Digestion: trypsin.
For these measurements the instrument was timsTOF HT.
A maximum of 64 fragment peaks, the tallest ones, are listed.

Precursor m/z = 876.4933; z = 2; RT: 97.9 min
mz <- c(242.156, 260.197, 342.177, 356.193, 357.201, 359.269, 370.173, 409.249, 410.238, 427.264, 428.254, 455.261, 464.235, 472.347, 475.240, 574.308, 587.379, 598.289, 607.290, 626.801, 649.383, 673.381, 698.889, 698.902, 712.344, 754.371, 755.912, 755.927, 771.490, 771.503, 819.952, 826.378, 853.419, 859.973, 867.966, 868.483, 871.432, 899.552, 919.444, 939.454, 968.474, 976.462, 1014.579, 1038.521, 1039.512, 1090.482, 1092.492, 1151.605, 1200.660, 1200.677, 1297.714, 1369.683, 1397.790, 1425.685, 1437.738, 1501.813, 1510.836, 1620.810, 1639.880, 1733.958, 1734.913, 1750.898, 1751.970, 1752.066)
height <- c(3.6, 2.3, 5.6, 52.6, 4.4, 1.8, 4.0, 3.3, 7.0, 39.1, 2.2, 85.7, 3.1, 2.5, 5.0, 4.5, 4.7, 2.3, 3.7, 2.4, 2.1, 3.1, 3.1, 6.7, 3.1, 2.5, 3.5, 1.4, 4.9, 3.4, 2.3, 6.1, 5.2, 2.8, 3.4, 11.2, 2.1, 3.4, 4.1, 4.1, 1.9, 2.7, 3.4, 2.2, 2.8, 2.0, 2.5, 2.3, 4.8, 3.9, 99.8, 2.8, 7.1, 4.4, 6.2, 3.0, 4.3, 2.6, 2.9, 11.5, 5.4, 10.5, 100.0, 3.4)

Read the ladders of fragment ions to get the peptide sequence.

The precursor ion (m/z 876.4933, charge 2+) has a neutral mass of 1750.972 Da.

The y ladder begins at 19.018 (water plus a proton) and is read from the C-terminus:
y2 260.197: +241.179 = a gap consistent with K + L/I
y3 359.269: +99.072 = V
y4 472.347: +113.078 = L/I
y5 587.379: +115.032 = D
y7 771.503: +184.124 = a gap consistent with A + L/I
y8 899.552: +128.049 = Q
y9 1014.579: +115.027 = D
y10 1200.660: +186.081 = W
y11 1297.714: +97.054 = P
y13 1510.836: +213.122 = a gap consistent with G + R, or N + V
Spacing between the final y ion and MH+: 241.14 = a gap consistent with L/I + Q

b ions read from the N-terminal end; the starting point is a proton (1.007):
b? 356.193: +355.186 = unidentified residues
b? 455.261: +99.068 = V
b? 853.419: +398.158 = unidentified residues

Joining the ladders at b 356.193 and y 1510.836: 114.04 = N

These steps get as far as [gap 241.14]NVPWDQ[gap 184.124]DLV[gap 241.179], leaving the gaps open. L = Leu or Ile.

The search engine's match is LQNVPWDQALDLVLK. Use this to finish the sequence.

241.14 = LQ (calculated 241.143)
184.124 = AL (calculated 184.121)
241.179 = LK (calculated 241.179)
The peptide's calculated mass is 1750.962 Da.

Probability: 0.99
Marked peaks: 260.197: y2 | 342.177: internal QNV | 356.193: b3 | 359.269: y3 | 427.264: a4 | 455.261: b4 | 472.347: y4 | 587.379: y5 | 698.889: y12++ | 755.912: y13++ | 771.503: y7 | 819.952: y14++ | 853.419: b7 | 867.966: precursor-NH3++ | 899.552: y8 | 1014.579: y9 | 1200.660: y10 | 1297.714: y11 | 1510.836: y13 | 1751.970: precursor